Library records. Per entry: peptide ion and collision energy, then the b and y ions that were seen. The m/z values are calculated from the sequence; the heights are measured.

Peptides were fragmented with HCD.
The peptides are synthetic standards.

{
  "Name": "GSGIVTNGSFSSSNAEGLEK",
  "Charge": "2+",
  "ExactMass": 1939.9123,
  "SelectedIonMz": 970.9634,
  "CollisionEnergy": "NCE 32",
  "peak_list": [[145.061, 3, "b2"], [147.113, 16, "y1"], [202.082, 13, "b3"], [276.155, 25, "y2"], [315.166, 100, "b4"], [389.239, 13, "y3"], [414.235, 23, "b5"], [446.261, 89, "y4"], [515.282, 11, "b6"], [575.304, 45, "y5"], [646.341, 41, "y6"], [686.347, 3, "b8"], [760.384, 28, "y7"], [847.416, 43, "y8"], [934.448, 60, "y9"], [1021.480, 97, "y10"], [1168.548, 56, "y11"], [1255.580, 35, "y12"], [1295.586, 8, "b14"], [1312.602, 79, "y13"], [1426.645, 47, "y14"], [1527.692, 84, "y15"], [1626.761, 31, "y16"]]
}

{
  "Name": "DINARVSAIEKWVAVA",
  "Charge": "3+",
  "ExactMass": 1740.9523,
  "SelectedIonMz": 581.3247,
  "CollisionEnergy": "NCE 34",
  "peak_list": [[189.123, 69, "y2"], [229.118, 40, "b2"], [260.160, 4, "y3"], [343.161, 8, "b3"], [570.299, 19, "b5"], [599.333, 20, "b11^2"], [669.368, 21, "b6"], [692.373, 49, "b12^2"], [741.907, 35, "b13^2"], [756.400, 30, "b7"], [757.428, 31, "y14^2"], [777.425, 68, "b14^2"], [802.446, 11, "y7"], [826.960, 22, "b15^2"], [827.437, 80, "b8"], [940.521, 84, "b9"], [1069.564, 100, "b10"], [1197.659, 23, "b11"]]
}

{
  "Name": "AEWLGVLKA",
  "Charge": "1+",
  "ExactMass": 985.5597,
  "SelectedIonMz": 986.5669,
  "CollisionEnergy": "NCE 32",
  "peak_list": [[218.150, 64, "y2"], [331.234, 55, "y3"], [387.166, 97, "b3"], [487.324, 53, "y5"], [557.272, 100, "b5"], [600.408, 50, "y6"], [656.340, 96, "b6"], [786.487, 33, "y7"]]
}

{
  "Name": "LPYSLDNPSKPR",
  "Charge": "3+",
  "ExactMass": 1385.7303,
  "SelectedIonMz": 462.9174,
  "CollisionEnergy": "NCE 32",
  "peak_list": [[175.119, 29, "y1"], [211.144, 29, "b2"], [272.172, 56, "y2"], [292.679, 47, "y5^2"], [349.701, 23, "y6^2"], [400.267, 14, "y3"], [407.214, 12, "y7^2"], [461.239, 6, "b4"], [463.756, 48, "y8^2"], [487.299, 24, "y4"], [507.272, 100, "y9^2"], [584.352, 56, "y5"], [588.804, 91, "y10^2"], [637.330, 49, "y11^2"], [689.350, 8, "b6"], [698.394, 21, "y6"], [803.393, 3, "b7"], [813.421, 20, "y7"], [926.505, 6, "y8"], [1013.537, 13, "y9"], [1176.601, 3, "y10"]]
}

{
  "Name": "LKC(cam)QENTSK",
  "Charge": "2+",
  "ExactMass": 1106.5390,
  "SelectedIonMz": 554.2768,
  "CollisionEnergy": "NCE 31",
  "peak_list": [[147.113, 11, "y1"], [234.145, 8, "y2"], [242.186, 18, "b2"], [335.193, 4, "y3"], [402.217, 8, "b3"], [433.687, 7, "y7^2"], [449.235, 9, "y4"], [497.735, 53, "y8^2"], [578.278, 7, "y5"], [659.318, 2, "b5"], [706.337, 12, "y6"], [773.361, 2, "b6"], [866.367, 100, "y7"], [874.409, 3, "b7"], [994.462, 4, "y8"]]
}

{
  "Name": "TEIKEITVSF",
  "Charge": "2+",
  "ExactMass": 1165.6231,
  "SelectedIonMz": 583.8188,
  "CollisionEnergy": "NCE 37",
  "peak_list": [[166.086, 100, "y1"], [231.098, 39, "b2"], [253.118, 74, "y2"], [344.182, 13, "b3"], [352.187, 1, "y3"], [472.277, 11, "b4"], [601.319, 22, "b5"], [714.403, 10, "b6"], [815.451, 12, "b7"], [823.456, 2, "y7"], [914.519, 3, "b8"], [936.540, 1, "y8"]]
}

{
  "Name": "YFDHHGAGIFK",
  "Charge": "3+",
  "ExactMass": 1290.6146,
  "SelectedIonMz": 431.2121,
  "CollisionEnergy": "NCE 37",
  "peak_list": [[147.113, 100, "y1"], [294.181, 95, "y2"], [365.206, 23, "y7^2"], [379.156, 2, "b6^2"], [407.265, 3, "y3"], [433.735, 12, "y8^2"], [443.186, 8, "b8^2"], [464.287, 12, "y4"], [535.324, 9, "y5"], [563.225, 3, "b4"], [592.345, 49, "y6"], [700.284, 3, "b5"], [729.404, 41, "y7"], [866.463, 3, "y8"], [885.364, 10, "b8"]]
}

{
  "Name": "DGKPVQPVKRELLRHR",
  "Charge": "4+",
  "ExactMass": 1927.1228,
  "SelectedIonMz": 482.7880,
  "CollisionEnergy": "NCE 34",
  "peak_list": [[173.056, 1, "b2"], [175.119, 19, "y1"], [291.185, 1, "y4^2"], [301.151, 2, "b3"], [312.178, 1, "y2"], [313.169, 1, "b6^2"], [347.727, 3, "y5^2"], [398.203, 1, "b4"], [435.274, 3, "y10^3"], [468.279, 1, "y3"], [477.960, 4, "y11^3"], [510.983, 6, "y12^3"], [543.334, 100, "y13^3"], [553.327, 1, "b10^2"], [554.346, 1, "y8^2"], [585.344, 1, "b15^3"], [586.032, 1, "y14^3"], [603.881, 1, "y9^2"], [617.849, 1, "b11^2"], [652.407, 9, "y10^2"], [716.436, 6, "y11^2"], [765.971, 3, "y12^2"], [814.497, 1, "y13^2"]]
}